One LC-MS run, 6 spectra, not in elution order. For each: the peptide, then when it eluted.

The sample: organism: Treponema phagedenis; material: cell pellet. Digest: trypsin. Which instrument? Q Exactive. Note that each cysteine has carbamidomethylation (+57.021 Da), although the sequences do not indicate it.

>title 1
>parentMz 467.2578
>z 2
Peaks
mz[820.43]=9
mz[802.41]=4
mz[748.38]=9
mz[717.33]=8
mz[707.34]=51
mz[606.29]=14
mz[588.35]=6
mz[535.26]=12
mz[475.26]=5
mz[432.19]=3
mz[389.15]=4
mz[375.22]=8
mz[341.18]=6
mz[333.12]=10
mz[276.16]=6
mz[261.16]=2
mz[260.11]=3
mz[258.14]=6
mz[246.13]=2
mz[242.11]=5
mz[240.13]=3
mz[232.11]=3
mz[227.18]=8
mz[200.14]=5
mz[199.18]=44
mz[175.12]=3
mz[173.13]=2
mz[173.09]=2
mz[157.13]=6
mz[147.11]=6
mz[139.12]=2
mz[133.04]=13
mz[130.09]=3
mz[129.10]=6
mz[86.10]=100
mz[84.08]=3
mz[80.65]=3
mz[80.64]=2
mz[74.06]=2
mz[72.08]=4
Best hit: LLTACVEK
Estimated confidence: very high
Ion assignments: 147.11 -> y1, 276.16 -> y2, 375.22 -> y3, 535.26 -> y4, 606.29 -> y5, 707.34 -> y6, 820.43 -> y7, 227.18 -> b2, 129.10 -> y1-H2O, 130.09 -> y1-NH3, 258.14 -> y2-H2O, 802.41 -> y7-H2O, 199.18 -> a2, 173.09 -> internal-TA, 232.11 -> internal-CV-CO, 260.11 -> internal-CV, 333.12 -> internal-TAC, 389.15 -> internal-CVE, 432.19 -> internal-TACV, 72.08 -> imm V, 74.06 -> imm T, 84.08 -> imm K-NH3, 86.10 -> imm L/I, 133.04 -> imm C(cam)
RT (min): 30.4

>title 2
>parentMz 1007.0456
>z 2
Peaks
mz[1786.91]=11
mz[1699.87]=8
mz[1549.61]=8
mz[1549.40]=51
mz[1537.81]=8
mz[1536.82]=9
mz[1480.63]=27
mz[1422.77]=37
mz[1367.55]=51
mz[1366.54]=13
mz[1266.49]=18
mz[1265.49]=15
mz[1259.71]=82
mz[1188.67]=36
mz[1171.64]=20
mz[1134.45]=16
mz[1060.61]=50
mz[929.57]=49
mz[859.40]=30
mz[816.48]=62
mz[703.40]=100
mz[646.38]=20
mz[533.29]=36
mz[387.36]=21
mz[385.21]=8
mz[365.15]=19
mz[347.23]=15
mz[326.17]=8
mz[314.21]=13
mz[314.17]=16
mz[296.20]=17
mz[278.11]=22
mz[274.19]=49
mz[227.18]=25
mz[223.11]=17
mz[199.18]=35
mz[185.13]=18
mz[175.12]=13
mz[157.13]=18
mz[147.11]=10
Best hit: LISYNYAQMLLGLGETVK
Estimated confidence: very high
Ion assignments: 147.11 -> y1, 347.23 -> y3, 533.29 -> y5, 646.38 -> y6, 703.40 -> y7, 816.48 -> y8, 929.57 -> y9, 1060.61 -> y10, 1188.67 -> y11, 1259.71 -> y12, 1422.77 -> y13, 1536.82 -> y14, 1699.87 -> y15, 1786.91 -> y16, 227.18 -> b2, 314.21 -> b3, 1537.81 -> b14, 1171.64 -> y11-NH3, 296.20 -> b3-H2O, 199.18 -> a2, 278.11 -> internal-YN, 365.15 -> internal-SYN
RT (min): 79.7

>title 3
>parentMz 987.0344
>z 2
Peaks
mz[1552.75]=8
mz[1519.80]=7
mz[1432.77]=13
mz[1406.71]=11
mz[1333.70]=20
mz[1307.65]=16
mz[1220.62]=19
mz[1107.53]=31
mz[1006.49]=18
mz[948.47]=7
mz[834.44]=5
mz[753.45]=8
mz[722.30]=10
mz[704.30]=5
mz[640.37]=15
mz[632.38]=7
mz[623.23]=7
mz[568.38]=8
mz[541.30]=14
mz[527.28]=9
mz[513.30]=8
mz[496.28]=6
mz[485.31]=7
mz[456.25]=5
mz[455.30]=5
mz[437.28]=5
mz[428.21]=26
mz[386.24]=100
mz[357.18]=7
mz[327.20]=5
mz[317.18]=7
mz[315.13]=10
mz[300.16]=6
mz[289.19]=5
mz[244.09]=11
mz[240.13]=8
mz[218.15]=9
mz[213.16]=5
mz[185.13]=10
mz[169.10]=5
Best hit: LADQIVLITGDSDFVPAAK
Estimated confidence: very high
Ion assignments: 218.15 -> y2, 289.19 -> y3, 386.24 -> y4, 485.31 -> y5, 632.38 -> y6, 834.44 -> y8, 1006.49 -> y10, 1107.53 -> y11, 1220.62 -> y12, 1333.70 -> y13, 1432.77 -> y14, 185.13 -> b2, 300.16 -> b3, 428.21 -> b4, 541.30 -> b5, 640.37 -> b6, 753.45 -> b7, 513.30 -> a5, 169.10 -> internal-PA, 213.16 -> internal-IV, 240.13 -> internal-PAA, 244.09 -> internal-DQ, 315.13 -> internal-ADQ, 357.18 -> internal-DQI, 456.25 -> internal-DQIV
RT (min): 66.9

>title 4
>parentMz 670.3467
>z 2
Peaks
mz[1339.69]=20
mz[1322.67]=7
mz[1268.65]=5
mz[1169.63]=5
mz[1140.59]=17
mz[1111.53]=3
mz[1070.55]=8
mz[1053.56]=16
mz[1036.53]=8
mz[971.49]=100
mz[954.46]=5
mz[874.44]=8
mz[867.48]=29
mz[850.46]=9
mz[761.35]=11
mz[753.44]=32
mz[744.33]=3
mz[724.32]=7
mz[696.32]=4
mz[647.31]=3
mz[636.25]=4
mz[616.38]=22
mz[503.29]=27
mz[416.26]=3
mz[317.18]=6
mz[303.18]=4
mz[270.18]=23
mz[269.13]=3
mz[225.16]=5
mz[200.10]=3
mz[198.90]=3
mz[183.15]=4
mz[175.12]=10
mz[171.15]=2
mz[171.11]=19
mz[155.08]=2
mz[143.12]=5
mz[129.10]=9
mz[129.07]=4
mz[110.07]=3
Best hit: AGASWNHISIQR
Estimated confidence: very high
Ion assignments: 175.12 -> y1, 303.18 -> y2, 416.26 -> y3, 503.29 -> y4, 616.38 -> y5, 753.44 -> y6, 867.48 -> y7, 1053.56 -> y8, 1140.59 -> y9, 1268.65 -> y11, 129.07 -> b2, 200.10 -> b3, 724.32 -> b7, 850.46 -> y7-NH3, 1036.53 -> y8-NH3, 269.13 -> b4-H2O, 696.32 -> a7, 1339.69 -> precursor, 110.07 -> imm H
Further peaks fit a co-eluting peptide: AVVVPLNNEQTR (2+), giving 171.11 -> b2, 270.18 -> b3, 647.31 -> y5, 761.35 -> y6, 874.44 -> y7, 971.49 -> y8, 1169.63 -> y10
RT (min): 36.6

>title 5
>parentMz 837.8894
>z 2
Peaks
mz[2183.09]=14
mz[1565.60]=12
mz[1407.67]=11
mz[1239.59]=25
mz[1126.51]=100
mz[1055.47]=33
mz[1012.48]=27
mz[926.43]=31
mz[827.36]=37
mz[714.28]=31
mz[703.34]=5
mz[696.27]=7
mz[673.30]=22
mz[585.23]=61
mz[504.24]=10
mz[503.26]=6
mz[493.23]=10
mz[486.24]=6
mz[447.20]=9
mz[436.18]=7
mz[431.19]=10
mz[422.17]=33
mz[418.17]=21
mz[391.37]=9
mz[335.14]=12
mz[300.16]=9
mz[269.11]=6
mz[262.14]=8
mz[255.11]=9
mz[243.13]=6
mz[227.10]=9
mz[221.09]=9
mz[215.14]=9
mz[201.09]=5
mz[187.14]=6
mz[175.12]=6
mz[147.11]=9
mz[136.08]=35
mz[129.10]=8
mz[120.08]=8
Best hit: YGNTIAEVLEYCDK
Estimated confidence: very high
Ion assignments: 147.11 -> y1, 262.14 -> y2, 422.17 -> y3, 585.23 -> y4, 714.28 -> y5, 827.36 -> y6, 926.43 -> y7, 1055.47 -> y8, 1126.51 -> y9, 1239.59 -> y10, 221.09 -> b2, 335.14 -> b3, 436.18 -> b4, 129.10 -> y1-H2O, 696.27 -> y5-H2O, 418.17 -> b4-H2O, 187.14 -> internal-TI-CO, 201.09 -> internal-AE, 215.14 -> internal-TI, 243.13 -> internal-LE, 300.16 -> internal-AEV, 136.08 -> imm Y
RT (min): 59.9

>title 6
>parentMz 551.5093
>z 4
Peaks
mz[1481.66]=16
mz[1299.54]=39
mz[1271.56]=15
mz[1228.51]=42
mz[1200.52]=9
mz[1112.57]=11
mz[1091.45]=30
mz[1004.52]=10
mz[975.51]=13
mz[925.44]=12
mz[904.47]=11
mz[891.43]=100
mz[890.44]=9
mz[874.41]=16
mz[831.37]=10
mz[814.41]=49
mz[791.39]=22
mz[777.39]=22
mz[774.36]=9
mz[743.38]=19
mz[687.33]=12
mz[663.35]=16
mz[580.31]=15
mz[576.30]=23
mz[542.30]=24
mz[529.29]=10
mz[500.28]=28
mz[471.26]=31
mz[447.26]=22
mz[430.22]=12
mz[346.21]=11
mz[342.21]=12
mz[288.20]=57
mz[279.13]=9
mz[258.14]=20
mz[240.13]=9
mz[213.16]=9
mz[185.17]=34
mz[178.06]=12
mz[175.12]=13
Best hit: KAAAEACEMEHAISQETAQK
Estimated confidence: very high
Ion assignments: 346.21 -> y3, 447.26 -> y4, 576.30 -> y5, 791.39 -> y7, 904.47 -> y8, 975.51 -> y9, 1112.57 -> y10, 342.21 -> b4, 471.26 -> b5, 542.30 -> b6, 831.37 -> b8, 1091.45 -> b10, 1228.51 -> b11, 1299.54 -> b12, 258.14 -> y2-NH3, 687.33 -> y6-NH3, 774.36 -> y7-NH3, 1481.66 -> b14-H2O, 1200.52 -> a11, 1271.56 -> a12
Further peaks fit a co-eluting peptide: VINNYPDIR (2+), giving 175.12 -> y1, 213.16 -> b2, 288.20 -> y2, 500.28 -> y4, 663.35 -> y5, 777.39 -> y6, 891.43 -> y7, 1004.52 -> y8
RT (min): 36.8